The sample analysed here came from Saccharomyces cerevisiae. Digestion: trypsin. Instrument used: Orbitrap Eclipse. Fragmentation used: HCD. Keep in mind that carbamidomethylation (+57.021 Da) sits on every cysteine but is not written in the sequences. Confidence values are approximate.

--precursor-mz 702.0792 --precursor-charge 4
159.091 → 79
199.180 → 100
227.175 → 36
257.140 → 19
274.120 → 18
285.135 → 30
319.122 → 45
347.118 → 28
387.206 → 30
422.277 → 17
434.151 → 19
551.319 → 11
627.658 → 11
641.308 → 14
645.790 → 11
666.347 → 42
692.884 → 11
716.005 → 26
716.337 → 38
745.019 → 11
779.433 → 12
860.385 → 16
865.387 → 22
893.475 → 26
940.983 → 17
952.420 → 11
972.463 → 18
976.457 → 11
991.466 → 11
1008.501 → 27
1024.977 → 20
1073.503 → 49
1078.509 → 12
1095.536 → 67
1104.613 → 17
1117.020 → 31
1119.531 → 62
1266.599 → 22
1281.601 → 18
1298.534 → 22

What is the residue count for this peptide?
Its length is 23 residues.

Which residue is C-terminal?
Residue: lysine (K).

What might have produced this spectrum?
LLCWSPPHVDN[Deamidated]GFWSDNIDEFKK (confidence 0.85)

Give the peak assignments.
immonium W 159.091; a(2) 199.180; b(2) 227.175; internal LC 274.120; internal CW-28 319.122; internal CW 347.118; b(3) 387.206; y(3) 422.277; internal CWS 434.151; y(4) 551.319; y(10)^2 641.308; y(5) 666.347; y(18)^3 716.005; y(18)^3 isotope 716.337; y(19)^3 745.019; y(6) 779.433; y(21)^3 860.385; y(7) 893.475; y(16)^2 976.457; y(8) 1008.501; y(17)^2 1024.977; y(18)^2 1073.503; y(9)-17 1078.509; y(9) 1095.536; y(19)^2 1117.020; y(10) 1281.601

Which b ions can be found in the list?
b2 and b3.

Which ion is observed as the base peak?
mz=199.180; ion=a(2); description=the first 2 residues (LL), charge 1+, minus CO